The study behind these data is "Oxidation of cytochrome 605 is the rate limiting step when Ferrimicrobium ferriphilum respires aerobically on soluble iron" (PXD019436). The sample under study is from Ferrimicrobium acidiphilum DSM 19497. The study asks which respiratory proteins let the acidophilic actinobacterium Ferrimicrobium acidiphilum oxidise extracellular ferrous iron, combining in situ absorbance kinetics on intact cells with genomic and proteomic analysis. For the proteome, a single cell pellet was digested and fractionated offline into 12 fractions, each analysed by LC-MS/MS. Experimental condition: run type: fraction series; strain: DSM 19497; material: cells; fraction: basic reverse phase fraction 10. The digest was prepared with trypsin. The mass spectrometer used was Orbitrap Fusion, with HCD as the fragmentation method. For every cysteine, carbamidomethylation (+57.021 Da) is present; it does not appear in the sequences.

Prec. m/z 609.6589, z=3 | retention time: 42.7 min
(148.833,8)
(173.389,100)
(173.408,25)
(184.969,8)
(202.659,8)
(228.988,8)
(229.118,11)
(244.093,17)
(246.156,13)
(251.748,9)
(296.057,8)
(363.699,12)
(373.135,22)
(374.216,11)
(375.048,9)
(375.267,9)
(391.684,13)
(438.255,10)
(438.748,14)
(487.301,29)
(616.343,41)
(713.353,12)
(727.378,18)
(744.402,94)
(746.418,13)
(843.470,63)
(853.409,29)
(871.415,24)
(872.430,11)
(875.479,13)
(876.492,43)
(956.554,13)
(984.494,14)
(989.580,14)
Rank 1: DQEVQLSAIVQELQAR - 0.99
Modified residues: none; Theoretical neutral mass: 1825.9534 Da; Precursor mass error: +0.8 ppm; Share of listed intensity explained: 57%; Cleavages seen: 10 of 15; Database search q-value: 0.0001; Protein's organism: Ferrimicrobium acidiphilum; Measured neutral mass: 1825.955 Da; Stretches of unproven order: D1-Q2, V4-L6, S7-A8, A15-R16
Assignments:
246.156  y2 +AR
374.216  y3 +Q
487.301  y4 +L
616.343  y5 +E
744.402  y6 +Q
843.470  y7 +V
956.554  y8 +I
244.093  b2 +DQ
373.135  b3 +E
713.353  b6 +VQL
871.415  b8 +SA
984.494  b9 +I
727.378  y6-NH3
363.699  y6-H2O^2+
853.409  b8-H2O
229.118  int(EV)